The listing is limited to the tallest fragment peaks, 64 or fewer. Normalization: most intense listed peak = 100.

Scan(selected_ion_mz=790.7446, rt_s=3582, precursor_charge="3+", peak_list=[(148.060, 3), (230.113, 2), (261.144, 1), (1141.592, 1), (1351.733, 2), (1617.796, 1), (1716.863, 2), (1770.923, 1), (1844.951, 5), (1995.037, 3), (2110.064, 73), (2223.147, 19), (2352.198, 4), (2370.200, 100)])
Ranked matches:
  [Gln->pyro-Glu]-QIDSVKVWPRRPTGEVYDIE - 0.90
PTMs: cyclisation to pyroglutamate on the N-terminus | Chemical formula: C107H164N28O33 | Intensity explained: 95% | Cleavages seen: 6 of 19 | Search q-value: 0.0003 | Protein: Alpha-2-HS-glycoprotein (AHSG, P12763) | Residues: 62-81 | Protein's organism: Bos taurus
Ions assigned: {"y1": 148.060, "y2": 261.144, "y13": 1617.796, "y14": 1716.863, "y15": 1844.951, "b17": 1995.037, "b18": 2110.064, "b19": 2223.147, "p": 2370.200}

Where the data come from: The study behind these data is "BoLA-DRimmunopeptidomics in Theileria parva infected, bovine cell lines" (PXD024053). This sample is of Bos taurus origin. These are peptides measured without any protease digest.